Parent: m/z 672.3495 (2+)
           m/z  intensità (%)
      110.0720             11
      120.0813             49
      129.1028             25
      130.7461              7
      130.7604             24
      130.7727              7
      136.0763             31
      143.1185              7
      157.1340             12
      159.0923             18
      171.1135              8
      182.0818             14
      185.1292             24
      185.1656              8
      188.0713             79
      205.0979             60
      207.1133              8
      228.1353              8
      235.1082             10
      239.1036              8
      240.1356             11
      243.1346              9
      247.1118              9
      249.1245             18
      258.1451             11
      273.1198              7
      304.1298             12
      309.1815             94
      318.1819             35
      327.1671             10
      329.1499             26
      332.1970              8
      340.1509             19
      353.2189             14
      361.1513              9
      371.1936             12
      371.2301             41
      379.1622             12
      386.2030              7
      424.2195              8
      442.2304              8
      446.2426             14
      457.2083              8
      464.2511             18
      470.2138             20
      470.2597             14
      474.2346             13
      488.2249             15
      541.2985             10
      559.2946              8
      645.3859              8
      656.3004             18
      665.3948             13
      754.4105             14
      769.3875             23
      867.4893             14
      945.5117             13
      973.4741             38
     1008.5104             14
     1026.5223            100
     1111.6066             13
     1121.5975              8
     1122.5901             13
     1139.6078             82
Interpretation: KELPQGTSGQLW (prob. 99%)
PTMs: none | Molecular formula: C60H94N16O19 | Calculated monoisotopic mass: 1342.6881 Da | Error: -2.7 ppm | Matched intensity: 39% | Bond coverage: 6 of 11 | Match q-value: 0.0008 | Residues whose order the peaks leave open: K1-E2, P4-T7, S8-G9
Fragment assignments:
159.0923  W immonium
205.0979  y1
240.1356  b2-H2O
258.1451  b2
273.1198  int. SGQ
318.1819  y2
353.2189  b3-H2O
371.2301  b3
386.2030  int. SGQL
446.2426  y3
754.4105  b7
973.4741  y9
1008.5104  b10-H2O
1026.5223  b10
1111.6066  a11
1121.5975  b11-H2O
1122.5901  b11-NH3
1139.6078  b11

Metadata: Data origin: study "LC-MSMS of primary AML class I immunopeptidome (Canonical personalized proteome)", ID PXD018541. The sample was obtained from Homo sapiens. Experimental condition: material: xenograft tumor from NSG mouse; clinical group: acute myeloid leukemia; extract: MHC class I peptides. Prep note: protease digestion skipped. The peptides were measured on Q Exactive HF.